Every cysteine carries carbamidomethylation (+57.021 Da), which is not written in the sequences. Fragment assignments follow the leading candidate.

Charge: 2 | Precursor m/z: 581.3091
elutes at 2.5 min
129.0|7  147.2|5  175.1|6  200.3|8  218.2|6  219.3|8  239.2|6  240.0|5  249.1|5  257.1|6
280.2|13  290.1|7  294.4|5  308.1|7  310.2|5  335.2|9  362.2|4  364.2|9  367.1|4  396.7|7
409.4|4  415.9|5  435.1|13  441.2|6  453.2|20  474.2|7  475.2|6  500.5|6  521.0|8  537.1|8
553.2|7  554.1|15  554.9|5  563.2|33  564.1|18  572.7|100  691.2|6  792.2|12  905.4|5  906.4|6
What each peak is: y1 175.1, y3 441.2, y4 554.1, y5 691.2, y6 792.2, y6²⁺ 396.7, y7 905.4, b2 257.1, y4-NH3 537.1, b4-H2O or y7²⁺ 453.2, y4 13C 554.9
Sequence: QQITHLHER
Assignment confidence: near certain
Modifications: none | Formula: C49H80N18O15 | Calculated mass: 1160.6051 Da | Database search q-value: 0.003 | Precursor neutral mass: 1160.604 Da | Order taken from the database: H7-E8

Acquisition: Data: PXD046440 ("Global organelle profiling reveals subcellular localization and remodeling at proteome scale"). Species in the dataset: Homo sapiens and Human coronavirus OC43. Experimental condition: strain: HEK293; material: cells. The digest was prepared with trypsin. Which instrument and fragmentation? Orbitrap Fusion Lumos and HCD. Fragments were measured at unit resolution, so match them within 0.5 m/z.